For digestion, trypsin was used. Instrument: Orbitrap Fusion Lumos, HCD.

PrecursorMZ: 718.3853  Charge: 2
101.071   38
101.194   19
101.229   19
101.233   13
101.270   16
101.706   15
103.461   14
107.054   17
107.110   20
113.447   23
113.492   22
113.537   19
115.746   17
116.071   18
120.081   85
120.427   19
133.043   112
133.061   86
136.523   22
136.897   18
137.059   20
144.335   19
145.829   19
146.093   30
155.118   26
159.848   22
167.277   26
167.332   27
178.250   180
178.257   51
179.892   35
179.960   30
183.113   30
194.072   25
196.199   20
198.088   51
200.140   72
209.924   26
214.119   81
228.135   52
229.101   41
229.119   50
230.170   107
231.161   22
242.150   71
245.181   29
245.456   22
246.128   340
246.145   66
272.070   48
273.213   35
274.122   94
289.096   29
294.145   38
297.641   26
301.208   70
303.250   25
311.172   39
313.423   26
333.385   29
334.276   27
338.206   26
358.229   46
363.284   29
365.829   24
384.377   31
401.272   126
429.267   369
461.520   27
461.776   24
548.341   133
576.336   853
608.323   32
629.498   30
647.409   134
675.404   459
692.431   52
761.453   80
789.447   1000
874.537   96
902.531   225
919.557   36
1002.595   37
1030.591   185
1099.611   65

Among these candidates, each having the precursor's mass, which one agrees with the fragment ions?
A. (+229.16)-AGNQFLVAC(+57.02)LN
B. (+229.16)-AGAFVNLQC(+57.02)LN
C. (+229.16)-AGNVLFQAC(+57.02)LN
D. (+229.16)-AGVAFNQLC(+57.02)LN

(B)
Ion matches (b and y): 5 for A, 10 for B, 5 for C and 7 for D.

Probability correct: 99%
Assigned peaks:
133.061,y1 +N
246.145,y2 +L
301.208,b1 +(+229.16)-A
358.229,b2 +G
429.267,b3 +A
576.336,b4 +F
675.404,b5 +V
789.447,b6 +N
902.531,b7 +L
1030.591,b8 +Q
228.135,y2-H2O
229.119,y2-NH3
273.213,a1
401.272,a3
548.341,a4
647.409,a5
761.453,a6
874.537,a7
1002.595,a8
214.119,internal VN
242.150,internal LQ
246.128,internal C(+57.02)L-CO
274.122,internal C(+57.02)L
289.096,internal QC(+57.02)
101.071,imm Q
120.081,imm F
133.043,imm C(cam)
230.170,tag ion